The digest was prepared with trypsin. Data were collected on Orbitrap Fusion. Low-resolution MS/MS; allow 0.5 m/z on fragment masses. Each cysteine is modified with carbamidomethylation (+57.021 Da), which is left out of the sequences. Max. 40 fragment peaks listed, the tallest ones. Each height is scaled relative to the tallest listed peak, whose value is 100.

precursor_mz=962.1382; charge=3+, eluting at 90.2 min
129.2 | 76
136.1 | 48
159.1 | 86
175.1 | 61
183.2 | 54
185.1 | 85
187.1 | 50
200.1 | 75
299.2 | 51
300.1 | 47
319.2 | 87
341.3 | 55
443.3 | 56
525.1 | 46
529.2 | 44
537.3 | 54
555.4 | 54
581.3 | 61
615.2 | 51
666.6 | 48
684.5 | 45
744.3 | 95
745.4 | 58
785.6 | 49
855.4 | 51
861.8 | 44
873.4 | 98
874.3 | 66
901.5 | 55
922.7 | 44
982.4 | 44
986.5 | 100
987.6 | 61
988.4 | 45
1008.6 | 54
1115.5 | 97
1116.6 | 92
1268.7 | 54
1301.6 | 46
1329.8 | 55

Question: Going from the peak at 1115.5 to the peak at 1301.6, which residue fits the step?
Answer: Taking the difference yields 186.1, in agreement with tryptophan (W), residue mass 186.1.

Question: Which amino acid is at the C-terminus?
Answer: Arginine, symbol R.

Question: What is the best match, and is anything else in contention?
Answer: KIVTIEPSLSTEGNNWEIEYFDSGR
Probability: 99%

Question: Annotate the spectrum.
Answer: 136.1 Imm-Y, 159.1 Imm-W, 175.1 y1, 319.2 y3, 341.3 b3, 555.4 b5, 581.3 y5, 684.5 b6, 744.3 y6, 745.4 y6 isotope, 873.4 y7, 874.3 y7 isotope, 986.5 y8, 987.6 y8 isotope, 1115.5 y9, 1301.6 y10

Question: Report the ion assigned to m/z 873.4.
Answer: Peak m/z 873.4 -> y7: the last 7 residues (EYFDSGR), charge 1+.

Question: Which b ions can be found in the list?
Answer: b3, b5 and b6.

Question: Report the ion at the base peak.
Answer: The peak at m/z 986.5 is y8: the last 8 residues (IEYFDSGR), charge 1+.